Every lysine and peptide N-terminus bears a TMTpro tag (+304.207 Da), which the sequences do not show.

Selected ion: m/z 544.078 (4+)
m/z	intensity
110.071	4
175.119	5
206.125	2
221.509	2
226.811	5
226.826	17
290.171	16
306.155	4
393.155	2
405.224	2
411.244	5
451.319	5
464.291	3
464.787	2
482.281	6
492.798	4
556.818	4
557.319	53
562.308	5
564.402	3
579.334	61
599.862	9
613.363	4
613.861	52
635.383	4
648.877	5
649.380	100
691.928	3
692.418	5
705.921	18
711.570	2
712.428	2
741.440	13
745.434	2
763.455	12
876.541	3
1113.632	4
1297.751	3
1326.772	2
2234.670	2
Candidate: RPGALQGEIAIAIPAHVR
Est. probability: 99%
Elemental formula: C91[13C]7H166N28[15N]2O25
Explained intensity: 84%
Neutral mass: 2172.283 Da
Stretches of unproven order: R1-Q6, H16-V17
Annotated peaks: 110.071: Imm-H, 175.119: y1, 206.125: y3^2, 290.171: y5^2, 306.155: PAH internal, 405.224: PAHV internal, 411.244: y3, 464.291: b6^2, 482.281: y4, 492.798: b7^2, 557.319: b8^2, 562.308: y5-NH3, 579.334: y5, 613.861: b9^2, 649.380: b10^2, 692.418: y6, 705.921: b11^2, 741.440: b12^2, 763.455: y7, 876.541: y8, 1113.632: b8, 1297.751: b10

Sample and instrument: Proteins were digested with trypsin. Spectra were acquired on Orbitrap Fusion Lumos.